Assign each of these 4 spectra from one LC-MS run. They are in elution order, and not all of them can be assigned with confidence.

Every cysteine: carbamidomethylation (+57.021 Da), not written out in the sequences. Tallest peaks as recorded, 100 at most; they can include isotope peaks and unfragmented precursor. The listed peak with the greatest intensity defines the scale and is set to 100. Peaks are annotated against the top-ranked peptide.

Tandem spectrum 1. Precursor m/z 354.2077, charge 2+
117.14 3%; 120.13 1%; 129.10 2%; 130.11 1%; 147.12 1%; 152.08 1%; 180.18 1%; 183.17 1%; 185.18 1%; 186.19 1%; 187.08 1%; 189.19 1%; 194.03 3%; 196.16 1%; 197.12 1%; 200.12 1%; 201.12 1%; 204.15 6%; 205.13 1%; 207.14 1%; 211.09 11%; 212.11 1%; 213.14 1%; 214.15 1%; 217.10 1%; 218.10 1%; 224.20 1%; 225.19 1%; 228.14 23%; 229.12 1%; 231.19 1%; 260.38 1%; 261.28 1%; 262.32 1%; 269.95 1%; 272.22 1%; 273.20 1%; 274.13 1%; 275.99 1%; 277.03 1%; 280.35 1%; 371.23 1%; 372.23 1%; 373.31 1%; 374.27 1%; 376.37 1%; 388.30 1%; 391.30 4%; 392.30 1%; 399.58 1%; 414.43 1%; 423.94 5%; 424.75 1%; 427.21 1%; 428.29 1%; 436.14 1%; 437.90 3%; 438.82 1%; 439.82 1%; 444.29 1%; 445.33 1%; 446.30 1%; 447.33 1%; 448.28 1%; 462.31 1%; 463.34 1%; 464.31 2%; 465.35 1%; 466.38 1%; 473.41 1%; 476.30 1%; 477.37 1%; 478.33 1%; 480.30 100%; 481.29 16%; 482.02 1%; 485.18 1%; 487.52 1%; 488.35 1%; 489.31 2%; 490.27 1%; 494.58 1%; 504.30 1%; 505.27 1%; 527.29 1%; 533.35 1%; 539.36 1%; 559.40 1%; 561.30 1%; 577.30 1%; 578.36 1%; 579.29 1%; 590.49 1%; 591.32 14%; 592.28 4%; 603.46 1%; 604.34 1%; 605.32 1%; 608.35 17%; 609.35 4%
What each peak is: none made
Peptide matches: no peptide assigned
Observed mass: 706.401 Da

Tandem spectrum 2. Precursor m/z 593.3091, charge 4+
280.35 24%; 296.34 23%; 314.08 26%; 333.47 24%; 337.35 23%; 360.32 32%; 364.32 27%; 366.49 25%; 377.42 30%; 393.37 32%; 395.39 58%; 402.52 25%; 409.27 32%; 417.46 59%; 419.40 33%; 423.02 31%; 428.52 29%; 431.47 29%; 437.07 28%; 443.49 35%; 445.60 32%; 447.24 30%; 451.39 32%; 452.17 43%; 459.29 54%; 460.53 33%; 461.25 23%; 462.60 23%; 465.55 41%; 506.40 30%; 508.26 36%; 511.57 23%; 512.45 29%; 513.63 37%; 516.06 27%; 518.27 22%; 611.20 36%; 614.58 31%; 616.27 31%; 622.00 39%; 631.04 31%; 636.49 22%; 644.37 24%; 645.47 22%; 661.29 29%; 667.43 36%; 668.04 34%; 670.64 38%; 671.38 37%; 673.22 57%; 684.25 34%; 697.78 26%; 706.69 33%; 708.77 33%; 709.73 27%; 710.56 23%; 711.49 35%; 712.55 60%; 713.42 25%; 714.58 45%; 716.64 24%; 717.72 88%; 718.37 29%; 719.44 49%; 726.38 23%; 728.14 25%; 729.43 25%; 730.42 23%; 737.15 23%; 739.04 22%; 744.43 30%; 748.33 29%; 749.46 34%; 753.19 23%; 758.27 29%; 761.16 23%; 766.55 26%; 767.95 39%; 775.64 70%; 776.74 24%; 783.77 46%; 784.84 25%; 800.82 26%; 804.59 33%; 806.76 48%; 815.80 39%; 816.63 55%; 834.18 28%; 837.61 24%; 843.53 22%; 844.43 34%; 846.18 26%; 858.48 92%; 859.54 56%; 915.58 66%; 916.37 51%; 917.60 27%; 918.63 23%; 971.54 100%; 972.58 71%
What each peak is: none made
Peptide matches: unassigned
Observed mass: 2369.207 Da

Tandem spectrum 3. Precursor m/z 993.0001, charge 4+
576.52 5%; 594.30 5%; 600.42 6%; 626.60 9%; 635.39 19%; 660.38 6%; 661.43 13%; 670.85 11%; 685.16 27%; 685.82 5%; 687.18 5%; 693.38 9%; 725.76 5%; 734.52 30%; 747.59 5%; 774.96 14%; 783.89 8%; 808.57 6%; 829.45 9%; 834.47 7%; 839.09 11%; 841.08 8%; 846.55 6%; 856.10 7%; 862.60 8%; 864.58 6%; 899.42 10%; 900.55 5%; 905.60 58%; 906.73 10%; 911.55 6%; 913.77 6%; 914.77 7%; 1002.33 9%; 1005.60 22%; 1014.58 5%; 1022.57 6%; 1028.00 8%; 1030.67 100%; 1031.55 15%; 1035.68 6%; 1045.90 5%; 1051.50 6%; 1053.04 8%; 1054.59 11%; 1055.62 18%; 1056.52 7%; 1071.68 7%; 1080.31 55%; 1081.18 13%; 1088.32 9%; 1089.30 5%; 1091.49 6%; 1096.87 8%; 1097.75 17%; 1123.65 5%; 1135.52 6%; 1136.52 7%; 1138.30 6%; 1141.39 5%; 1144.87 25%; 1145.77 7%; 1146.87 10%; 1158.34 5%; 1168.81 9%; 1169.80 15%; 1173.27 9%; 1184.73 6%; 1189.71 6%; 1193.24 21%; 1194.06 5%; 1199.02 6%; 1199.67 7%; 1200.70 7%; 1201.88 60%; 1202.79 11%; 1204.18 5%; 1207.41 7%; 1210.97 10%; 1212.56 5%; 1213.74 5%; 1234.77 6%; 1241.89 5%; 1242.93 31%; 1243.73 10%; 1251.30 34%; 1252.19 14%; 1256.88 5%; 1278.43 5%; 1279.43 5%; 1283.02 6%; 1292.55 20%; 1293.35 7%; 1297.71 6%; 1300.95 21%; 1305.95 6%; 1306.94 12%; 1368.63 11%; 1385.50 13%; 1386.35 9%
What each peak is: none made
Peptide matches: no peptide assigned
Observed mass: 3967.971 Da

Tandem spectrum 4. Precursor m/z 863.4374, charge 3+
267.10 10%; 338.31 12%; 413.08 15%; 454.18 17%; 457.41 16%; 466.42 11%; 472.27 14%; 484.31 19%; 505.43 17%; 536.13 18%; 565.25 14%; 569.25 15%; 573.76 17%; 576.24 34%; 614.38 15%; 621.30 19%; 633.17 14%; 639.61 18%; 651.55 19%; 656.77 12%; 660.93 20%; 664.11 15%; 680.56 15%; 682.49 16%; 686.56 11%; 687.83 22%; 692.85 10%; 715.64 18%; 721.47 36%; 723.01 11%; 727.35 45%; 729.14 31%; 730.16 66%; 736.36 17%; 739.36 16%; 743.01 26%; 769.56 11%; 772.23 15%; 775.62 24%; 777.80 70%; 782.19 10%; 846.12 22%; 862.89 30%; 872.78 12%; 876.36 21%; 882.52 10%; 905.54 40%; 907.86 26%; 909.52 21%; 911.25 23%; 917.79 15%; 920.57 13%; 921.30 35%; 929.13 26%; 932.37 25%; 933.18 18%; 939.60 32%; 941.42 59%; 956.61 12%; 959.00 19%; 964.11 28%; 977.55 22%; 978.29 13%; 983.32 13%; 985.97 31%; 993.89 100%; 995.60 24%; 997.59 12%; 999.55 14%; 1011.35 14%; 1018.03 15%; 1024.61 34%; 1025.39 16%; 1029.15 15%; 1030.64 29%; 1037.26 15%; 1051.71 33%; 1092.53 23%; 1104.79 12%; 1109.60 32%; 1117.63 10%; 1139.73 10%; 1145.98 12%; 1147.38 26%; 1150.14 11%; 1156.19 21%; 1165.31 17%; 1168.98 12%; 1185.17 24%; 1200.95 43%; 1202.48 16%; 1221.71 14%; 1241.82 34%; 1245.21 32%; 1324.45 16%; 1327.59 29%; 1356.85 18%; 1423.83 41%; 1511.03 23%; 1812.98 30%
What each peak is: none made
Peptide matches: unassigned
Observed mass: 2587.290 Da

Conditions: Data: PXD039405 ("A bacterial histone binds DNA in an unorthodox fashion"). Digestion of the proteins employed trypsin. Fragmentation mode: CID. Low-resolution MS/MS; allow 0.5 m/z on fragment masses.